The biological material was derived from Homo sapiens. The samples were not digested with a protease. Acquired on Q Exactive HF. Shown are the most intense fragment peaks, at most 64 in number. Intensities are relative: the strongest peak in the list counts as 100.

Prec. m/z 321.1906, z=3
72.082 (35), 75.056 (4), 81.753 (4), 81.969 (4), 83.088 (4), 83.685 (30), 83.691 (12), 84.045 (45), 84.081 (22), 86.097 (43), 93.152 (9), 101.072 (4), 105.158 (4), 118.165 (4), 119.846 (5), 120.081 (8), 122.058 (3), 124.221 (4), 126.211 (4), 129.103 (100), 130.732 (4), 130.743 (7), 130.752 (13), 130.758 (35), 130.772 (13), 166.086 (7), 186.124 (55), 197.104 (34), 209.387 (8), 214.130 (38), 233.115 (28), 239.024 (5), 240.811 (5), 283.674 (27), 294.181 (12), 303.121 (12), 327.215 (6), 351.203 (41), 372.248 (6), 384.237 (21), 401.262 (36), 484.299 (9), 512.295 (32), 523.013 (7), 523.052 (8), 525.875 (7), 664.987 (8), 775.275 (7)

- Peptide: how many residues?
  Peptide length = 9 residues.

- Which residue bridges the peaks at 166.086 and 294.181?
  Spacing 128.095 -> lysine (K), residue mass 128.095.

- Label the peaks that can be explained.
  m/z 72.082: imm(V)
m/z 84.045: imm(Q-NH3)
m/z 84.081: imm(K-NH3)
m/z 86.097: imm(L/I)
m/z 101.072: imm(Q)
m/z 120.081: imm(F)
m/z 166.086: y1+
m/z 197.104: b2-NH3+
m/z 214.130: b2+
m/z 294.181: y2+
m/z 327.215: b3+
m/z 351.203: y3+
m/z 384.237: b4+
m/z 484.299: a5+
m/z 512.295: b5+

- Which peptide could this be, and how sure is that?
  GRIGQVGKF (near certain, 99%)